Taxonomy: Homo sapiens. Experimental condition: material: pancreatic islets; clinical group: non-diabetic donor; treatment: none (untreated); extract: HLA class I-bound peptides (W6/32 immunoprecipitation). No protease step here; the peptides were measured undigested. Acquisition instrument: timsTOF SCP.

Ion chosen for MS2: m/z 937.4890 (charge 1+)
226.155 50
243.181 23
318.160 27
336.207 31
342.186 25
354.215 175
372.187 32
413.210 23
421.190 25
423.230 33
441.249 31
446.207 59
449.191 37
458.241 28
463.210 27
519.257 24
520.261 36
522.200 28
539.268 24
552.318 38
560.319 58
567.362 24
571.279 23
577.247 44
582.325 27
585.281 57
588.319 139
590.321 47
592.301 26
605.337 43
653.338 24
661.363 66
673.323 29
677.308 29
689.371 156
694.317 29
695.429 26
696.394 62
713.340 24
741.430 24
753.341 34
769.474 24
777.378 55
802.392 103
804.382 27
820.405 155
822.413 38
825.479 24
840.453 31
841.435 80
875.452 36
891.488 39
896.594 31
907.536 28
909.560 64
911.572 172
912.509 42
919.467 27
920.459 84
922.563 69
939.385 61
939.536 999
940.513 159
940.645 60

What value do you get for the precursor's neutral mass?
936.482 Da, calculated as (m/z − 1.00728) × 1.

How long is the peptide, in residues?
Its length is 8 residues.

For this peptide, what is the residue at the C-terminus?
V (valine).

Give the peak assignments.
y7 at 840.453 | b2 at 226.155 | b3 at 354.215 | b4 at 441.249 | b5 at 588.319 | b6 at 689.371 | b7 at 820.405 | y6-H2O at 694.317 | y7-H2O at 822.413 | b4-H2O at 423.230 | b5-NH3 at 571.279 | b7-H2O at 802.392 | a5 at 560.319 | a6 at 661.363 | precursor-H2O at 919.467 | precursor-NH3 at 920.459

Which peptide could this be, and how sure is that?
PKQSFTMV (secure, 99%)

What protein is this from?
LIM and SH3 domain protein 1 (LASP1, Q14847), residues 58 to 65.

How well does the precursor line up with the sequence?
That is an error of +8.4 ppm, since the calculated m/z is 937.4812.

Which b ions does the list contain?
b2, b3, b4, b5, b6 and b7.